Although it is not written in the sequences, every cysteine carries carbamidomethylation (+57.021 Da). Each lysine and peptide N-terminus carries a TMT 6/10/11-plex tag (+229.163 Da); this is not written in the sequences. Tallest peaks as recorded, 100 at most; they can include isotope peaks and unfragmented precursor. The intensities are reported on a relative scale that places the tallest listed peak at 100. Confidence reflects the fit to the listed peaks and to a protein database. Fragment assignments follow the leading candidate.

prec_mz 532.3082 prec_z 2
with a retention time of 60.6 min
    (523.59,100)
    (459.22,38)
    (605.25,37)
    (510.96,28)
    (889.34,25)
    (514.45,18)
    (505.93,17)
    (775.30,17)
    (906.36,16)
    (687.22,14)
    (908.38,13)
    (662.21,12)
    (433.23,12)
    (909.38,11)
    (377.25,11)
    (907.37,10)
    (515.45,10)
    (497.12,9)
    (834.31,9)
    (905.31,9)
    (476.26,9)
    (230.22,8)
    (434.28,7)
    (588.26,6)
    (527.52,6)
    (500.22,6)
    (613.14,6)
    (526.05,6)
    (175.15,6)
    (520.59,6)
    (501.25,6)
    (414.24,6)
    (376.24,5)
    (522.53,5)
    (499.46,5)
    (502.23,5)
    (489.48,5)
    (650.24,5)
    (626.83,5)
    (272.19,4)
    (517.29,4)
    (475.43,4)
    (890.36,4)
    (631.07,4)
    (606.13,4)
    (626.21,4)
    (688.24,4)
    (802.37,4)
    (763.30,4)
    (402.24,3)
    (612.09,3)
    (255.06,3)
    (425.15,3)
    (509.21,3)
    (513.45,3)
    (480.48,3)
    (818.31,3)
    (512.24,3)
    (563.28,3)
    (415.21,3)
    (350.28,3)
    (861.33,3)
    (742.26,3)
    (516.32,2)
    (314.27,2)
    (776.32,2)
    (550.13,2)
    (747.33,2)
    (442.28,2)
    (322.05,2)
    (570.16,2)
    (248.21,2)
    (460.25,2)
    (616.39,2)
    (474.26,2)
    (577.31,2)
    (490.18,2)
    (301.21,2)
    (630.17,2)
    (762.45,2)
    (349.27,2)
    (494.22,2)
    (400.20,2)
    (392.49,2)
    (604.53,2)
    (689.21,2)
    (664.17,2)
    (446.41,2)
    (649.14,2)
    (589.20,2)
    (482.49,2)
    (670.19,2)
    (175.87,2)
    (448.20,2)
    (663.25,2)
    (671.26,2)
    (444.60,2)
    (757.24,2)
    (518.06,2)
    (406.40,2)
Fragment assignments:
ion	m/z
y1	175.15
y4 2+	230.22
b1	377.25
y3	402.24
y4	459.22
y4 13C	460.25
b2	476.26
precursor-H2O 2+	523.59
y5-H2O	570.16
a3	577.31
b3	605.25
b3 13C	606.13
b4	662.21
b4 13C	663.25
y6	687.22
y6 13C	688.24
b5	775.30
b5 13C	776.32
b6	889.34
b6 13C	890.36
Interpretation: FVEGLNR - 99%
Modified residues: only the fixed ones
Precursor mass error: -0.6 ppm
From protein: GATOR1 complex protein DEPDC5 (Depdc5, P61460)
Position in protein: 979-985
Organism: Mus musculus

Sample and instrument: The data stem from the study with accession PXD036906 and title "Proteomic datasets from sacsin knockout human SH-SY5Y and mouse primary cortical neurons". organism=Mus musculus. Enzymatic digestion was performed using trypsin. Ions fragmented via CID. MS2 resolution: low (0.5 m/z tolerance).